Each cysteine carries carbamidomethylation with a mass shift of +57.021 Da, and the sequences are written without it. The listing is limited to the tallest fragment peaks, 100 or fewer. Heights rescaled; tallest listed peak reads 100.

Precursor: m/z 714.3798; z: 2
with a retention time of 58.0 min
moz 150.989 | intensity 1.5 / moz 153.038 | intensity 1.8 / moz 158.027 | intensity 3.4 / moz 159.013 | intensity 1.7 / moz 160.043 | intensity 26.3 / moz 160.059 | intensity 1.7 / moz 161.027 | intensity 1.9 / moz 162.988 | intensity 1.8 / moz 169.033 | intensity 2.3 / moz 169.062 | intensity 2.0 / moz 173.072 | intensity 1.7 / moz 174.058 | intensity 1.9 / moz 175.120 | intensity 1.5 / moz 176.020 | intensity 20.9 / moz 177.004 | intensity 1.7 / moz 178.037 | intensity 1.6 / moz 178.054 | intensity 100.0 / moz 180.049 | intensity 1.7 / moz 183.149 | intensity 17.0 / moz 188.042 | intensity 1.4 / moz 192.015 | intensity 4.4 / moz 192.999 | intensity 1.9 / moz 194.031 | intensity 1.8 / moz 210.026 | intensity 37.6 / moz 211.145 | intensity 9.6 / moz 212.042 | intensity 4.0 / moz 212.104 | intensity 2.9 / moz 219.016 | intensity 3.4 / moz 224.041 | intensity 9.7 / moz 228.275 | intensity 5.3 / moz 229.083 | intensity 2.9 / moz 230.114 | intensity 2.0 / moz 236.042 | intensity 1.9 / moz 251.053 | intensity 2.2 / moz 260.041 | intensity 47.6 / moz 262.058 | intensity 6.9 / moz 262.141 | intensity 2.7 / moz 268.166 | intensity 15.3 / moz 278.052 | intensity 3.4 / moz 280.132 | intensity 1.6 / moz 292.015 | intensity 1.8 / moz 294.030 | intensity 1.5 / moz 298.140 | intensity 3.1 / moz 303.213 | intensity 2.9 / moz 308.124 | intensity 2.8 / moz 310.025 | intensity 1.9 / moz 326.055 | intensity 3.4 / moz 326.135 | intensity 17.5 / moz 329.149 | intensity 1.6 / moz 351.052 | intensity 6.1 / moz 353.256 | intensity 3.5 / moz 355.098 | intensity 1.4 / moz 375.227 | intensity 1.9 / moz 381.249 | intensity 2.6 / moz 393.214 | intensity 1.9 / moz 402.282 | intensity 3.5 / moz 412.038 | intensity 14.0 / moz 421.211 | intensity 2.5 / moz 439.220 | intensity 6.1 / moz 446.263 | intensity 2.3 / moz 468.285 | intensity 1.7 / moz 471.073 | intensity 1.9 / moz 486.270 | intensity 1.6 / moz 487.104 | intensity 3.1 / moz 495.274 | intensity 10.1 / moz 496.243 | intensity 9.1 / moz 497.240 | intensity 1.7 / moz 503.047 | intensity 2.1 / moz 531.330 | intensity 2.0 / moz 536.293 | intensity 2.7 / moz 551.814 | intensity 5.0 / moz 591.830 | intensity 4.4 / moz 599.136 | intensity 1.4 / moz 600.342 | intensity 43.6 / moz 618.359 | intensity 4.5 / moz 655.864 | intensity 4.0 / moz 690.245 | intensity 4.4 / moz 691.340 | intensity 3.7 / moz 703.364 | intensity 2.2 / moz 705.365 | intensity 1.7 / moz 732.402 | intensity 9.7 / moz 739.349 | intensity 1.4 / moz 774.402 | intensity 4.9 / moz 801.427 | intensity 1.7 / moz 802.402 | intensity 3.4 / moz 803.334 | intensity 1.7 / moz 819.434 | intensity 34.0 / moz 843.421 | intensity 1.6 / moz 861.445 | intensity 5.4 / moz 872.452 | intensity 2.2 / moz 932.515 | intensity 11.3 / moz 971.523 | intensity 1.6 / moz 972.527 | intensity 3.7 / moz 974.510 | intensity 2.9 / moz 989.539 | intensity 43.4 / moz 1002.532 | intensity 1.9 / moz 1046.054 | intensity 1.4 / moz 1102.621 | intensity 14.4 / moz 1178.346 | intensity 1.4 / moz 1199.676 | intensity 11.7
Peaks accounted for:
303.213: y2+ +RK
402.282: y3+ +V
531.330: y4+ +E
618.359: y5+ +S
732.402: y6+ +N
819.434: y7+ +S
932.515: y8+ +L
989.539: y9+ +G
495.274: y9++
1102.621: y10+ +L
551.814: y10++
1199.676: y11+ +P
600.342: y11++
229.083: b2+ +(+42.01)-GE
326.135: b3+ +P
439.220: b4+ +L
496.243: b5+ +G
801.427: y7-H2O+
802.402: y7-NH3+
971.523: y9-H2O+
486.270: y9-H2O++
591.830: y11-NH3++
655.864: y12-H2O++
308.124: b3-H2O+
421.211: b4-H2O+
298.140: a3+
268.166: int. PLG
381.249: int. PLGL
468.285: int. PLGLS
Proposed peptides:
1) (+42.01)-GEPLGLSNSEVRK - near certain
Modifications: acetylation on the N-terminus | Monoisotopic mass: 1426.7416 Da | Bond coverage: 10 of 12 | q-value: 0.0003 | Precursor neutral mass: 1426.745 Da

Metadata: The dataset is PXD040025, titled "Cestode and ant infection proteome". Organism: Temnothorax nylanderi. The study asks how the cestode Anomotaenia brevis changes its ant intermediate host Temnothorax nylanderi, which lives longer and changes behaviour and colour when infected. Haemolymph proteomes of infected ants and uninfected ants were compared to find parasite-secreted proteins and shifts in host proteins. Digested with trypsin. Acquisition details: instrument Q Exactive HF, fragmentation HCD.